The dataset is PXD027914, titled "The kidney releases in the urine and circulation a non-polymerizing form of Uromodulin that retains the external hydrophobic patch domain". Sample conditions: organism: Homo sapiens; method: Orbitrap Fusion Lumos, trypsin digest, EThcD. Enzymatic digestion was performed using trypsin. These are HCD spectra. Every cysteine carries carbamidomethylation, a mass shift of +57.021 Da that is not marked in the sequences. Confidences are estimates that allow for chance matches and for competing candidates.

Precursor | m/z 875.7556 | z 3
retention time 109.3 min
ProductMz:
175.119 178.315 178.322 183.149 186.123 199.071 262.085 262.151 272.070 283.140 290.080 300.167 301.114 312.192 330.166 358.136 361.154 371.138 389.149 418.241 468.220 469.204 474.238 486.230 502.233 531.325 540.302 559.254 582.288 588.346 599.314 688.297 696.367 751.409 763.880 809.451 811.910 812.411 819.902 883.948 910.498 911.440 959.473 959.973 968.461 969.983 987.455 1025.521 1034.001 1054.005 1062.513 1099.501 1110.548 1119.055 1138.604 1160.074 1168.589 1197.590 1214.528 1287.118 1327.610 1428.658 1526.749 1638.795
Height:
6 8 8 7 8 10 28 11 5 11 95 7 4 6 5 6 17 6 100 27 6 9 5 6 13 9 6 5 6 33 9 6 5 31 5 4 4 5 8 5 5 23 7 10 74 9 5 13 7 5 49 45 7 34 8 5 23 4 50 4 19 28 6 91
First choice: CEVLGENGKPITLDMGCYGIGVSR (prob. 0.99)
Formula: C110H181N31O37S3; Theoretical neutral mass: 2624.2397 Da; Backbone bonds with an ion: 19 of 23; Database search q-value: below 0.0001
Peak identities:
| m/z | ion |
|---|---|
| 389.149 | b3 |
| 290.080 | b2 |
| 1638.795 | y15 |
| 968.461 | y9 |
| 1214.528 | y11 |
| 1062.513 | y20++ |
| 1099.501 | y10 |
| 1119.055 | y21++ |
| 588.346 | y6 |
| 751.409 | y7 |
| 1428.658 | y13 |
| 262.085 | a2 |
| 418.241 | y4 |
| 911.440 | y8 |
| 1168.589 | y22++ |
| 1327.610 | y12 |
| 361.154 | a3 |
| 502.233 | b4 |
| 262.151 | y2 |
| 531.325 | y5 |
| 186.123 | int(GK) |
| 819.902 | y15++ |
| 1110.548 | y21-NH3++ |
| 1034.001 | y19++ |
| 300.167 | int(NGK) |
| 1526.749 | b14 |
| 540.302 | int(PITLD) |
| 371.138 | b3-H2O |
| 358.136 | int(GENG) |
| 175.119 | y1 |
| 688.297 | b6 |
| 312.192 | int(PIT) |
| 1054.005 | y20-NH3++ |
| 763.880 | b14++ |
| 474.238 | a4 |
| 1160.074 | y22-NH3++ |
| 272.070 | b2-H2O |
| 987.455 | b9 |
| 330.166 | int(TLD) |
| 883.948 | y16++ |
| 559.254 | b5 |
| 1197.590 | b11 |
| 301.114 | int(GEN) |